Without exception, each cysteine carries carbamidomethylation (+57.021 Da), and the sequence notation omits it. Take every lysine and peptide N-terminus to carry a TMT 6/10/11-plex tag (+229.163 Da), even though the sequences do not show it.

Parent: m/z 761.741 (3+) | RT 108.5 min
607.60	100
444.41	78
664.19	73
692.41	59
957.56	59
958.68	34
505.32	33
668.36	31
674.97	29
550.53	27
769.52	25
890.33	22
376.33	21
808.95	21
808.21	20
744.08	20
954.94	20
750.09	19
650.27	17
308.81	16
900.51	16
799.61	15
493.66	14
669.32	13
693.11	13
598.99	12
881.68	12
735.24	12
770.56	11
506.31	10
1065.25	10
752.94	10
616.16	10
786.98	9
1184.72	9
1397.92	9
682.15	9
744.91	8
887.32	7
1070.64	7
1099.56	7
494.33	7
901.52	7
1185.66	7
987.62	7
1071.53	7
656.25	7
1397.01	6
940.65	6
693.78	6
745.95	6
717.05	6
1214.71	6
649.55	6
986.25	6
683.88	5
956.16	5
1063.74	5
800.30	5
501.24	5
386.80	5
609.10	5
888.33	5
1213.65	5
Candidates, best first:
* RDDGVN(deam)VINIGMTYEK (confident)
Modified residues: deamidation on N6
Calculated monoisotopic mass: 2282.1982 Da
Matched intensity: 68%
Cleavages seen: 13 of 15
Peak identities:
607.60	100 <b9++>
444.41	78 <b6++>
664.19	73 <b10++>
692.41	59 <b11++>
957.56	59 <y6>
958.68	34 <y6 isotope>
505.32	33 <y2>
668.36	31 <y3>
674.97	29 <unknown>
550.53	27 <b8++>
769.52	25 <y4>
890.33	22 <b14++>
376.33	21 <y1>
808.95	21 <unknown>
808.21	20 <unknown>
744.08	20 <unknown>
954.94	20 <b15++>
750.09	19 <unknown>
650.27	17 <unknown>
308.81	16 <b3++>
900.51	16 <y5>
799.61	15 <b13-H2O++>
493.66	14 <b7++>
669.32	13 <y3 isotope>
693.11	13 <unknown>
598.99	12 <unknown>
881.68	12 <unknown>
735.24	12 <unknown>
770.56	11 <y4 isotope>
506.31	10 <y2 isotope>
1065.25	10 <unknown>
752.94	10 <unknown>
616.16	10 <unknown>
786.98	9 <unknown>
1184.72	9 <y8>
1397.92	9 <unknown>
682.15	9 <unknown>
744.91	8 <unknown>
887.32	7 <unknown>
1070.64	7 <y7>
1099.56	7 <b8>
494.33	7 <unknown>
901.52	7 <y5 isotope>
1185.66	7 <y8 isotope>
987.62	7 <unknown>
1071.53	7 <unknown>
656.25	7 <unknown>
1397.01	6 <unknown>
940.65	6 <unknown>
693.78	6 <unknown>
745.95	6 <unknown>
717.05	6 <unknown>
1214.71	6 <unknown>
649.55	6 <y9++>
986.25	6 <unknown>
683.88	5 <unknown>
956.16	5 <unknown>
1063.74	5 <unknown>
800.30	5 <unknown>
501.24	5 <b2>
386.80	5 <b5++>
609.10	5 <unknown>
888.33	5 <unknown>
1213.65	5 <b9>

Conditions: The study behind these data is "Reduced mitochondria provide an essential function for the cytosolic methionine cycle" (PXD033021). The sample is from Paratrimastix pyriformis. Experimental condition: material: cells; tmt channels: differential centrifugation subcellular fractions (LOPIT). Enzyme used for proteolysis: trypsin. Recorded with CID fragmentation (instrument: Orbitrap Fusion). Low-resolution MS/MS; allow 0.5 m/z on fragment masses.